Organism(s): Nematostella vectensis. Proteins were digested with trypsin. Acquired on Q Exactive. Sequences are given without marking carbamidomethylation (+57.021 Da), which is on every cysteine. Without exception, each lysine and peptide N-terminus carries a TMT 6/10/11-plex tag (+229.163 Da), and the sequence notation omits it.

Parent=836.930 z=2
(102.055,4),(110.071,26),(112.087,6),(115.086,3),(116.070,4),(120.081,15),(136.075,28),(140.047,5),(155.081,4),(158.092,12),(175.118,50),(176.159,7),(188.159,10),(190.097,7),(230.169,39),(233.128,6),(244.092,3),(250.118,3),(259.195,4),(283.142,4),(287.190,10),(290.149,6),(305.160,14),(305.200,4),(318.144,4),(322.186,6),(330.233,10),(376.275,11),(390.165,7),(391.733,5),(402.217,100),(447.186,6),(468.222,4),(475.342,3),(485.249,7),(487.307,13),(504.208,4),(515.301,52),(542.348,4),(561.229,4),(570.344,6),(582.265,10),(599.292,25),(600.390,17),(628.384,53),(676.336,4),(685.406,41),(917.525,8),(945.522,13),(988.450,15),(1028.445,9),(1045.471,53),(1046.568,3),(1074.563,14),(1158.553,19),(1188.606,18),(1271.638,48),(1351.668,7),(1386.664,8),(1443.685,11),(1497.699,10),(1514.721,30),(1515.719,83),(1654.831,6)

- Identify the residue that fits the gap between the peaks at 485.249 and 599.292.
  The residue matching the gap of 114.043 is asparagine (N), residue mass 114.043.

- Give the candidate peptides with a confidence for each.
  GDLIGPYENYFR
Posterior probability: 99%
Not ruled out: none

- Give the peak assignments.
  175.118 y1; 322.186 y2; 485.249 y3; 599.292 y4; 988.450 y7; 1045.471 y8; 1158.553 y9; 1271.638 y10; 1386.664 y11; 287.190 b1; 402.217 b2; 515.301 b3; 628.384 b4; 685.406 b5; 945.522 b7; 1074.563 b8; 1188.606 b9; 1351.668 b10; 158.092 y1-NH3; 305.160 y2-NH3; 468.222 y3-NH3; 582.265 y4-NH3; 1028.445 y8-NH3; 259.195 a1; 487.307 a3; 600.390 a4; 917.525 a7; 1046.568 a8; 155.081 int(GP); 244.092 int(EN); 318.144 int(GPY); 390.165 int(PYE); 447.186 int(GPYE); 504.208 int(PYEN); 102.055 immonium E; 112.087 immonium R-NH3; 120.081 immonium F; 136.075 immonium Y; 230.169 tag ion

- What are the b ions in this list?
  b1, b2, b3, b4, b5, b7, b8, b9 and b10.